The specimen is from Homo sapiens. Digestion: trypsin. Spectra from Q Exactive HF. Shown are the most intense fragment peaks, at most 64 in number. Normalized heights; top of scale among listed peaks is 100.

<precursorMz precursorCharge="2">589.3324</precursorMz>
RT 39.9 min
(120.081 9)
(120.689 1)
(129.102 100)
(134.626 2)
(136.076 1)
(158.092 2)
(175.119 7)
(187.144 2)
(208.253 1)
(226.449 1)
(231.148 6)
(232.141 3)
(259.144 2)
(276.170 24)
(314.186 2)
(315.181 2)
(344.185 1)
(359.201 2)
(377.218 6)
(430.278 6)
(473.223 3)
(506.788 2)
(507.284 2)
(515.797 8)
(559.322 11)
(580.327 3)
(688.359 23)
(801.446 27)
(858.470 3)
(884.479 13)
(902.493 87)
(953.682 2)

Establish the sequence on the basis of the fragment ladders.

The precursor ion (m/z 589.3324, charge 2+) has a neutral mass of 1176.650 Da.

The y ladder begins at 19.018 (water plus a proton) and is read from the C-terminus:
y1 175.119: +156.101 = R
y2 232.141: +57.022 = G
y4 430.278: +198.137 = a gap consistent with V + V
y5 559.322: +129.044 = E
y6 688.359: +129.037 = E
y7 801.446: +113.087 = L/I
y8 902.493: +101.047 = T
Spacing between the final y ion and MH+: 275.16 = perhaps F + K (order unknown)

The b series is read from the N-terminus and starts from a proton (1.007):
b2 276.170: +275.163 = perhaps F + K (order unknown)
b3 377.218: +101.048 = T

That gives [gap 275.163]TLEE[gap 198.137]GR; these steps do not settle the rest. L is written for L/I.

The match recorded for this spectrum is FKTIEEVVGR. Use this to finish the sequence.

- FK: calculated 275.163, observed 275.163
- VV: calculated 198.137, observed 198.137
Calculated mass 1176.650 Da; observed 1176.650 Da.

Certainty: confident
Fragment matches:
120.081: F immonium
158.092: y1-NH3+
175.119: y1+
232.141: y2+
259.144: b2-NH3+
276.170: b2+
377.218: b3+
430.278: y4+
473.223: internal-TIEE
506.788: y9-H2O++
507.284: y9-NH3++
515.797: y9++
559.322: y5+
580.327: parent-H2O++
688.359: y6+
801.446: y7+
884.479: y8-H2O+
902.493: y8+